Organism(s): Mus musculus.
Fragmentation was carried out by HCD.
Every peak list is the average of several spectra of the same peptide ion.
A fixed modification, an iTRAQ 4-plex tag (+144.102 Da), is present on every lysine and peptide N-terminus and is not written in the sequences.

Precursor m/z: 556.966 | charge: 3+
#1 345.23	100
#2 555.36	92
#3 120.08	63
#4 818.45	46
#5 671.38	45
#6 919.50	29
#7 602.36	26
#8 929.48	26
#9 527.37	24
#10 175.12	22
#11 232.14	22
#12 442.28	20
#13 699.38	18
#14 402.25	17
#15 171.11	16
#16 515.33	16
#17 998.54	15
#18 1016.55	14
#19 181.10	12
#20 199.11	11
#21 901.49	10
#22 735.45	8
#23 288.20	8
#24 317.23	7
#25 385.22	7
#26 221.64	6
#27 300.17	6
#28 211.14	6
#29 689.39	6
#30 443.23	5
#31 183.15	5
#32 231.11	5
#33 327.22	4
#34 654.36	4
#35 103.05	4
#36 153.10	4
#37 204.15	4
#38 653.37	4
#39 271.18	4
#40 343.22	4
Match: SLPLPTFS(ph)SLNLR
Assignment confidence: 90%
Lower-ranked matches: SLPLPTFSS(ph)LNLR - 5%
Same sequence; the site is what is uncertain.
Mods: phosphorylation on S8
Calculated monoisotopic mass: 1667.8770 Da
Backbone bonds with an ion: 9 of 12
Source protein: Vimentin (Vim, P20152)
Protein positions: 412-424
Species: Mus musculus
Peak labels (first sequence):
  120.08 imm(F)
  171.11 PT-CO internal
  175.12 y1
  181.10 PT-H2O internal
  183.15 LP-CO internal
  199.11 PT internal
  204.15 a1
  211.14 LP internal
  232.14 b1
  271.18 y2-NH3
  288.20 y2
  317.23 a2
  327.22 b2-H2O
  345.23 b2
  385.22 y3-NH3
  402.25 y3
  442.28 b3
  515.33 y4
  527.37 a4
  555.36 b4
  602.36 y5
  671.38 y6-H3PO4
  735.45 b6-H2O
  818.45 y7-H3PO4
  919.50 y8-H3PO4
  1016.55 y9-H3PO4